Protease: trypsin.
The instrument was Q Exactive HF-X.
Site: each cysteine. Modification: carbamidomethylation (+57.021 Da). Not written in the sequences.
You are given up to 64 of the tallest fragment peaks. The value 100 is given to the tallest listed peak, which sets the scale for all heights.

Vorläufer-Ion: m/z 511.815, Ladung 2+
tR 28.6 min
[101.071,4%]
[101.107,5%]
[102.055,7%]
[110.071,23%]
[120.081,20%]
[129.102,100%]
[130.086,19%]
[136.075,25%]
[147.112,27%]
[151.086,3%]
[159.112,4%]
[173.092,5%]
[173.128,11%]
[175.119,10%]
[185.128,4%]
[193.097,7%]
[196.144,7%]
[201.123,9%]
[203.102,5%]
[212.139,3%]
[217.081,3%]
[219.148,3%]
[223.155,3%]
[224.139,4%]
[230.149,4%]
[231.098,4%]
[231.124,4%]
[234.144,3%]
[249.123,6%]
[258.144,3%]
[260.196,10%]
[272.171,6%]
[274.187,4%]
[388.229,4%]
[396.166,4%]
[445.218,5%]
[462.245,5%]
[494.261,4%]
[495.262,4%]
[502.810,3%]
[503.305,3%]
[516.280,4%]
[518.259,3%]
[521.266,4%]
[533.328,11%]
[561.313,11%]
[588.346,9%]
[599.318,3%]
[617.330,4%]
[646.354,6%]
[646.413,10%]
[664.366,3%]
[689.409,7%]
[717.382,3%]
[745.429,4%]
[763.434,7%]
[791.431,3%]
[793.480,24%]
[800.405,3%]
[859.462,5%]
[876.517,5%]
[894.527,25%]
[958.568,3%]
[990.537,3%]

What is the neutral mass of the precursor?
Subtract 1.00728 from the m/z and multiply the result by 2: 1021.615 Da.

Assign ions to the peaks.
129.102 [y1-18] | 147.112 [y1] | 894.527 [y8] | 793.480 [y7] | 120.081 [F immonium] | 130.086 [y1-17] | 533.328 [y5] | 260.196 [y2] | 646.413 [y6] | 763.434 [b7] | 646.354 [b6-18] | 876.517 [b8] | 101.107 [a1] | 745.429 [b7-18] | 230.149 [b2] | 212.139 [b2-18] | 503.305 [precursor-17^2+] | 664.366 [b6] | 502.810 [precursor-18^2+]

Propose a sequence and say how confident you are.
KTFISSVIK
Match probability: 0.99